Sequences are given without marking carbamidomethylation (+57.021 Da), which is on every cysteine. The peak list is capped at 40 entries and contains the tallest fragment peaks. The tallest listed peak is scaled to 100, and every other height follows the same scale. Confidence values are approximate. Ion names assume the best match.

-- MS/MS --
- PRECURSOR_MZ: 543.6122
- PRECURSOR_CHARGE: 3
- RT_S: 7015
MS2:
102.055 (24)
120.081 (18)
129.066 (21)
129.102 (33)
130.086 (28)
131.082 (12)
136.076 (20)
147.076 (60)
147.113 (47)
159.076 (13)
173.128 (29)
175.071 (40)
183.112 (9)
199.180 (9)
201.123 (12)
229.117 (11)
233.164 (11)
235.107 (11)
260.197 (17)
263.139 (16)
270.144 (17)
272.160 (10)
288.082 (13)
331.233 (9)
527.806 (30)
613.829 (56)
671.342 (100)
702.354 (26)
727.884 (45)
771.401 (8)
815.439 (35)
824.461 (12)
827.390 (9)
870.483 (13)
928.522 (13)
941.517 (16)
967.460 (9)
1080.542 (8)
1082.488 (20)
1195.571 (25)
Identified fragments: 147.113 is y1 | 260.197 is y2 | 331.233 is y3 | 870.483 is y7 | 941.517 is y8 | 527.806 is y9^2 | 613.829 is y11^2 | 671.342 is y12^2 | 727.884 is y13^2 | 771.401 is y14^2 | 175.071 is b2 | 129.102 is y1-18 | 130.086 is y1-17 | 270.144 is b3-18 | 147.076 is a2 | 129.066 is int. AG | 173.128 is int. SL-28 | 183.112 is int. SL-18 | 201.123 is int. SL | 229.117 is int. LD | 235.107 is int. YA | 288.082 is int. DGD | 136.076 is immonium Y
What it could be:
#1 SSLDGDLAGRYYALK, probability 0.99
Precursor mass error: -3.6 ppm; Intensity explained: 70%; Bond coverage: 10 of 14; Protein match: Creatine kinase B-type (CKB, P12277); Species: Homo sapiens; Observed mass: 1627.815 Da; Residues whose order the peaks leave open: G5-D6, G9-Y12

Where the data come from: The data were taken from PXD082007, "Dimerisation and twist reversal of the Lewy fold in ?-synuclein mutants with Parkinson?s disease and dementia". The sample was obtained from Homo sapiens. Conditions of this sample: material: brain; extract: sarkosyl-insoluble fraction; method: label-free LC-MS/MS, Q Exactive Plus. Peptides were produced with trypsin as the protease. The experiment used HCD for fragmentation.